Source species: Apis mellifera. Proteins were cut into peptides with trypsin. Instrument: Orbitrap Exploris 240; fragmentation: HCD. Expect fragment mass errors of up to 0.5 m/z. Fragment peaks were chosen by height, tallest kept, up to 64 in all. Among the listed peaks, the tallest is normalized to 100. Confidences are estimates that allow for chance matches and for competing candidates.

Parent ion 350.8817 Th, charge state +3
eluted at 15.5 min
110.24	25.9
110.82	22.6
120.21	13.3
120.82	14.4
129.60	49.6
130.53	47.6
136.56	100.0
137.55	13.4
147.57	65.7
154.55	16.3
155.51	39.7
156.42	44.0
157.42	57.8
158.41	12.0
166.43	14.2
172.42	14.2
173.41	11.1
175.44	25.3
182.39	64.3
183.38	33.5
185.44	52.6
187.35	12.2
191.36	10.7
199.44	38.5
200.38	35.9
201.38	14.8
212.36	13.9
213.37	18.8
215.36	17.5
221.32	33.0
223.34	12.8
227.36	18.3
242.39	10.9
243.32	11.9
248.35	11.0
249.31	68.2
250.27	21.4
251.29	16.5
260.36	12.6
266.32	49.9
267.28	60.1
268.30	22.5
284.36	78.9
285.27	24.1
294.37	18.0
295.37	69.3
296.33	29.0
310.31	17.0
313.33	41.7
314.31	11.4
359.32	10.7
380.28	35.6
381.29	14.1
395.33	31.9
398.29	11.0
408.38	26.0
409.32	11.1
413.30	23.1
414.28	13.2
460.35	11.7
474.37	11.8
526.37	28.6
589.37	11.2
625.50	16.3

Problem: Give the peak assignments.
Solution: {"y2": 284.36, "y2-H2O": 266.32, "b3 or y5(2+)": 313.33, "y4": 526.37, "H immonium": 110.24, "y3": 413.30, "y5": 625.50}

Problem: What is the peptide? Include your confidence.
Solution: QAIIVIEHK (confidence 99%)

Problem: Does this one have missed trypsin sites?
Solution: No site was missed.

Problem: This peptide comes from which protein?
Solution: Caprin homolog (409086, A0A7M7R323), residues 22 to 30.

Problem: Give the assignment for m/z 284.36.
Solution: Ion: y2. m/z: 284.36. Corresponds to the last 2 residues (HK), charge 1+.